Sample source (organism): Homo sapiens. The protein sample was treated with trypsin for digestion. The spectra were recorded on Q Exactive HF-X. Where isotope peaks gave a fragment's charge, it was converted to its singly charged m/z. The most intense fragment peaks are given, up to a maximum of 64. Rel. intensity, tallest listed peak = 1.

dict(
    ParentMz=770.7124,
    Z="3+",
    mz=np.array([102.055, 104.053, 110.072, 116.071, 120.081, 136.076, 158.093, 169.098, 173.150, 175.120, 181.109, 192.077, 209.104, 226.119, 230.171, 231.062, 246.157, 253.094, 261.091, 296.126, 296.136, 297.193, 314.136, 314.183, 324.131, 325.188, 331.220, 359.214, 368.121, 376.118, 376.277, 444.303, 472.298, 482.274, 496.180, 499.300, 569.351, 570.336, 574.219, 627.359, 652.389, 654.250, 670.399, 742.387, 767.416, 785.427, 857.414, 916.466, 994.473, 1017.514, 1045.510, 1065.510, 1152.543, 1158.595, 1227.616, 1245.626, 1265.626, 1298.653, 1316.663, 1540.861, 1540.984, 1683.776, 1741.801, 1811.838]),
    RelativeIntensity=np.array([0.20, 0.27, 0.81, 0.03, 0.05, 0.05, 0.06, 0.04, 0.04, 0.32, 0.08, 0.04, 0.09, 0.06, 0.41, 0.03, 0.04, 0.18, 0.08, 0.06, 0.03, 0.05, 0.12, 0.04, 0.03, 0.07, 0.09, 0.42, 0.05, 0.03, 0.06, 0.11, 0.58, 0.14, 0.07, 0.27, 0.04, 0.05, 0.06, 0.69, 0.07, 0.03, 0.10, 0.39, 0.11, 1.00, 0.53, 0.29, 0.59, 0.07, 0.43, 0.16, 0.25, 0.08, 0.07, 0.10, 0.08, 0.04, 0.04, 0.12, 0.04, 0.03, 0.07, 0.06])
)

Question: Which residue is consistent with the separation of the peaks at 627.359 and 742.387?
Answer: A difference of 115.028 is observed; it matches aspartate (D), residue mass 115.027.

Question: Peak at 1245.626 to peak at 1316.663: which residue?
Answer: Measured gap 71.037 versus residue mass 71.037: a match to alanine (A).

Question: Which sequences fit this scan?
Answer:
  (tmt)-ELPTDMELSAHDDGAPAGVR, confident, 99%

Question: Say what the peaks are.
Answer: 785.43 is b5; 110.07 is immonium H; 627.36 is y7; 994.47 is y10; 472.30 is b2; 857.41 is y9; 1045.51 is b7; 359.21 is b1; 230.17 is tag ion; 742.39 is y8; 175.12 is y1; 916.47 is b6; 499.30 is y5; 104.05 is immonium M; 1152.54 is y12; 102.06 is immonium E; 253.09 is int(HD); 1065.51 is y11; 482.27 is y5-NH3; 314.14 is int(PTD); 767.42 is b5-H2O; 444.30 is a2; 670.40 is b4; 1245.63 is b9; 331.22 is a1; 209.10 is int(AH); 261.09 is int(ME); 1265.63 is y13; 181.11 is int(AH-CO); 1158.60 is b8; 652.39 is b4-H2O; 1017.51 is a7; 325.19 is int(PAGV); 1227.62 is b9-H2O; 1741.80 is y17; 226.12 is int(GAP); 574.22 is int(PTDME); 158.09 is y1-NH3; 296.13 is int(PTD-H2O); 1811.84 is b15; 570.34 is y6; 368.12 is int(HDD); 1298.65 is b10-H2O; 569.35 is b3; 314.18 is y7++; 169.10 is int(AP); 1316.66 is b10; 324.13 is int(AHD); 1683.78 is b13; 376.12 is int(DME); 296.14 is int(SAH); 231.06 is int(DD)

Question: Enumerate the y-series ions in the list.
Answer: y1, y5, y6, y7, y8, y9, y10, y11, y12, y13 and y17.

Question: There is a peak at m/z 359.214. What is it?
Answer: m/z 359.214 corresponds to b1, i.e. the first residue (E), charge 1+.

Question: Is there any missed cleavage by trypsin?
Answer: It has none.